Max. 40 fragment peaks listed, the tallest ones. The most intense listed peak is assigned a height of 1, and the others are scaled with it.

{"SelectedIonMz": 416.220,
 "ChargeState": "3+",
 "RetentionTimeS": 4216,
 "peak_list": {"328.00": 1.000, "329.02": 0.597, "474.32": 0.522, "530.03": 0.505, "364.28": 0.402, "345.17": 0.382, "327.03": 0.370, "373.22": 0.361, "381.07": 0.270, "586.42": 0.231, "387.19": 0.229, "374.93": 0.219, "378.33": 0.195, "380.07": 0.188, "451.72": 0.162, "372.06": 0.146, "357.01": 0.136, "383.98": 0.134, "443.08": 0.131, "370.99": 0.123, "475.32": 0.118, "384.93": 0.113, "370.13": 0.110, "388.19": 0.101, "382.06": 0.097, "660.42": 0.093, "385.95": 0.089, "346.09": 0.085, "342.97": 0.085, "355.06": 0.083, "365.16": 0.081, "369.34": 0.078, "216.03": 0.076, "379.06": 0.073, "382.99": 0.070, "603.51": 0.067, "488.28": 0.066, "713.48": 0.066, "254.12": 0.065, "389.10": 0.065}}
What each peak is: 345.17 (y3 +AVR), 474.32 (y4 +E), 380.07 (y7++ +DGL), 374.93 (b3 +DKM), 488.28 (b4 +L), 660.42 (b6 +DG), 387.19 (b7++ +L), 451.72 (b8++ +E), 327.03 (y3-H2O), 216.03 (a2), 378.33 (b7-H2O++ or y10+++), 475.32 (y4 M+1)
Best match: DKMLDGLEAVR
Posterior probability: 99%
Share of listed intensity explained: 33%
Backbone bonds with an ion: 5 of 10
From protein: Probable argininosuccinate lyase (argx, P50514)
Location: 60-70
Organism: Schizosaccharomyces pombe

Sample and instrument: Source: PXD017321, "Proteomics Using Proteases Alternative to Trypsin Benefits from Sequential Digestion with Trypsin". Organism: Schizosaccharomyces pombe OY26. The sample: strain: oy26; material: whole cell lysate; extract: in-gel digest with AspN. The digestion used Asp-N. The fragmentation method was CID, and the measurements were made on LTQ Orbitrap Elite. Fragment masses are of low resolution, good to about 0.5 m/z.